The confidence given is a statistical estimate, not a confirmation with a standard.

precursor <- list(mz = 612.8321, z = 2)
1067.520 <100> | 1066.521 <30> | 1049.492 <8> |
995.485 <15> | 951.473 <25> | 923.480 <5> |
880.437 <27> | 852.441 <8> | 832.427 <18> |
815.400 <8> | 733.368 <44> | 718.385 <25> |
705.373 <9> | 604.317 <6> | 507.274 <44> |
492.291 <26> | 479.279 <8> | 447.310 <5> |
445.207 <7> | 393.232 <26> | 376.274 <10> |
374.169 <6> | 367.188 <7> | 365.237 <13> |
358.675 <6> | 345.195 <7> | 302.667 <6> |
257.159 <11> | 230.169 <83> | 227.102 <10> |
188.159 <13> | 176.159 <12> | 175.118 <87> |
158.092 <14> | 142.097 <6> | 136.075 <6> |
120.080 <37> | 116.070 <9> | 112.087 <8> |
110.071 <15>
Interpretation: (+229.16)-YNPEFAVR
Confidence: 99%
Next best: none
PTMs: a TMT 6/10/11-plex tag on the N-terminus
Share of listed intensity explained: 69%
Backbone bonds with an ion: 6 of 7
Protein match: 5'-nucleotidase domain-containing protein 3 (NEMVEDRAFT_v1g104395, A7S4J0)
Protein positions: 57-64
Species: Nematostella vectensis
Neutral mass: 1223.650 Da
Fragment assignments:
112.09	imm. R-NH3
120.08	imm. F
136.08	imm. Y
158.09	y1-NH3
175.12	y1
227.10	int PE
230.17	intact tag
257.16	y2-NH3
365.24	a1
374.17	int PEF
393.23	b1
445.21	int PEFA
479.28	a2
492.29	y4
507.27	b2
604.32	precursor-NH3++
705.37	a4
718.39	y6
733.37	b4
815.40	y7-NH3
832.43	y7
852.44	a5
880.44	b5
923.48	a6
951.47	b6

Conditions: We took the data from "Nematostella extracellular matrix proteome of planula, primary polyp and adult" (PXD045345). The sample comes from Nematostella vectensis. Mesoglea decellularized with N-lauryl-sarcosinate and water washes; proteins solubilized in 1 M DTT at 90 °C, TCA precipitated, SP3 trypsin digestion, TMT10plex labelling pooled as TMT9plex, offline high pH RP fractionation, LC-MS/MS on Q Exactive. The sample: material: decellularized mesoglea (extracellular matrix). Enzyme used for proteolysis: trypsin. Tandem mass spectra were obtained on Q Exactive.